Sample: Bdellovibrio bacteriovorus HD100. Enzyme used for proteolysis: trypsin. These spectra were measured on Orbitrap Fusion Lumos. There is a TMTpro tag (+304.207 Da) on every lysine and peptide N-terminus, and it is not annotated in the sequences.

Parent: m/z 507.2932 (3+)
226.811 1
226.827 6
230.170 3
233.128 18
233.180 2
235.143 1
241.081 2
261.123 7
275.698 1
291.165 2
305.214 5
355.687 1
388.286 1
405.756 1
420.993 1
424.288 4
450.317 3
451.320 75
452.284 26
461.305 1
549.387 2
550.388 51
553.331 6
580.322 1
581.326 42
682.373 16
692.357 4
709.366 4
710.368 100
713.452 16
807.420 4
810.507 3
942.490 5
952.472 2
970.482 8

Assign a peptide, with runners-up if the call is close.
FEEPYVK - very high, 99%

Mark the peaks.
710.37 = b3, 451.32 = y1, 550.39 = y2, 581.33 = b2, 452.28 = b1, 233.13 = PY-CO internal, 682.37 = a3, 713.45 = y3, 970.48 = b5, 261.12 = PY internal, 553.33 = a2, 305.21 = cleaved tag, 942.49 = a5, 807.42 = b4, 424.29 = a1, 692.36 = b3-H2O, 810.51 = y4, 952.47 = b5-H2O, 405.76 = y4²⁺, 275.70 = y2²⁺

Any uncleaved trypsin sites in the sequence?
Zero missed sites.

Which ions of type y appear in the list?
y1, y2, y3 and y4.